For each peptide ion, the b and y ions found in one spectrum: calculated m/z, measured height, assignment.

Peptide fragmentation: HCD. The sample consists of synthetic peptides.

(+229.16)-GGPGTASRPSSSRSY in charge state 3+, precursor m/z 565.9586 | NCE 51
• 182.081;380 <y1>
• 269.113;180 <y2>
• 287.192;280 <b1>
• 344.213;999 <b2>
• 392.185;20 <y7^2>
• 425.214;60 <y3>
• 441.266;60 <b3>
• 457.256;90 <b8^2>
• 470.236;40 <y8^2>
• 498.287;579 <b4>
• 512.246;70 <y4>
• 592.815;30 <b11^2>
• 599.335;360 <b5>
• 599.794;10 <y11^2>
• 628.305;30 <y12^2>
• 636.331;70 <b12^2>
• 670.372;140 <b6>
• 676.831;10 <y13^2>
• 686.310;180 <y6>
• 705.342;30 <y14^2>
• 714.381;10 <b13^2>
• 757.404;70 <b7>
• 783.363;400 <y7>

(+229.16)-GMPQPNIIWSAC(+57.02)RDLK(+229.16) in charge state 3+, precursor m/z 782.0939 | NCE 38
• 287.192;636 <b1>
• 376.276;363 <y1>
• 418.232;999 <b2>
• 489.360;424 <y2>
• 496.281;30 <y6^2>
• 515.285;61 <b3>
• 539.797;30 <y7^2>
• 604.387;151 <y3>
• 632.837;61 <y8^2>
• 643.344;787 <b4>
• 689.379;61 <y9^2>
• 851.469;272 <y12^2>
• 854.439;242 <b6>
• 915.498;30 <y13^2>
• 928.461;61 <b14^2>
• 964.025;151 <y14^2>
• 967.523;121 <b7>
• 991.556;30 <y6>
• 1078.588;61 <y7>
• 1080.607;91 <b8>
• 1264.667;91 <y8>
• 1266.687;30 <b9>
• 1377.751;30 <y9>
• 1701.931;30 <y12>

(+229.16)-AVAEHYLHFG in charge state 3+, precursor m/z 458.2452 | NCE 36
• 223.108;274 <y2>
• 301.207;154 <b1>
• 360.167;154 <y3>
• 369.211;999 <b5^2>
• 387.190;44 <y6^2>
• 400.276;329 <b2>
• 450.742;472 <b6^2>
• 471.313;351 <b3>
• 473.251;33 <y4>
• 507.285;110 <b7^2>
• 575.814;33 <b8^2>
• 600.355;692 <b4>
• 636.314;44 <y5>
• 737.414;230 <b5>
• 773.373;22 <y6>
• 900.478;121 <b6>
• 973.453;11 <y8>
• 1013.562;99 <b7>

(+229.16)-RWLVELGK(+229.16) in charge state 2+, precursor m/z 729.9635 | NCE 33
• 376.276;480 <y1>
• 386.271;999 <b1>
• 433.297;619 <y2>
• 546.381;829 <y3>
• 572.351;110 <b2>
• 675.424;370 <y4>
• 685.435;170 <b3>
• 774.492;300 <y5>
• 784.503;210 <b4>
• 887.576;250 <y6>
• 913.546;490 <b5>
• 1026.630;100 <b6>
• 1073.656;659 <y7>
• 1083.651;90 <b7>

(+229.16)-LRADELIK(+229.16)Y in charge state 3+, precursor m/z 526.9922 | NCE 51
• 182.081;100 <y1>
• 250.181;230 <b2^2>
• 343.213;999 <b4^2>
• 343.254;230 <b1>
• 407.735;320 <b5^2>
• 464.277;30 <b6^2>
• 499.355;80 <b2>
• 539.339;330 <y2>
• 570.393;70 <b3>
• 652.423;120 <y3>
• 685.419;529 <b4>
• 765.507;30 <y4>
• 814.462;370 <b5>
• 927.546;90 <b6>
• 1040.630;30 <b7>

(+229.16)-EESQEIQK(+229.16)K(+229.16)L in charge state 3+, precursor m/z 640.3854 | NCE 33
• 359.213;367 <b1>
• 423.812;184 <y3^2>
• 487.842;471 <y4^2>
• 488.255;425 <b2>
• 489.360;253 <y2>
• 544.384;999 <y5^2>
• 575.287;149 <b3>
• 608.905;115 <y6^2>
• 672.934;161 <y7^2>
• 703.346;184 <b4>
• 715.898;253 <b8^2>
• 716.450;585 <y8^2>
• 780.972;367 <y9^2>
• 832.389;459 <b5>
• 945.473;103 <b6>
• 974.676;92 <y4>
• 1073.531;69 <b7>

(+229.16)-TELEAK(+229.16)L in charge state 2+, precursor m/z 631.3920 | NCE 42
• 132.102;50 <y1>
• 331.218;400 <b1>
• 460.260;979 <b2>
• 489.360;380 <y2>
• 560.397;559 <y3>
• 565.845;190 <b6^2>
• 573.345;440 <b3>
• 689.440;340 <y4>
• 702.387;999 <b4>
• 773.424;430 <b5>
• 802.524;240 <y5>
• 931.566;150 <y6>

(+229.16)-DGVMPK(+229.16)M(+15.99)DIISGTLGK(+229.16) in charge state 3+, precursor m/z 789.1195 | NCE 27
• 345.197;416 <b1>
• 376.276;541 <y1>
• 402.219;166 <b2>
• 433.297;458 <y2>
• 501.287;500 <b3>
• 543.823;250 <b6^2>
• 546.381;291 <y3>
• 617.340;42 <b7^2>
• 632.328;666 <b4>
• 674.854;833 <b8^2>
• 704.450;416 <y5>
• 731.396;291 <b9^2>
• 787.938;208 <b10^2>
• 791.482;999 <y6>
• 831.454;83 <b11^2>
• 867.515;250 <y12^2>
• 904.567;458 <y7>
• 933.036;83 <y13^2>
• 967.031;42 <b14^2>
• 995.541;42 <b15^2>
• 1011.081;83 <y15^2>
• 1017.651;708 <y8>
• 1086.638;42 <b6>
• 1132.677;166 <y9>
• 1990.075;42 <b15>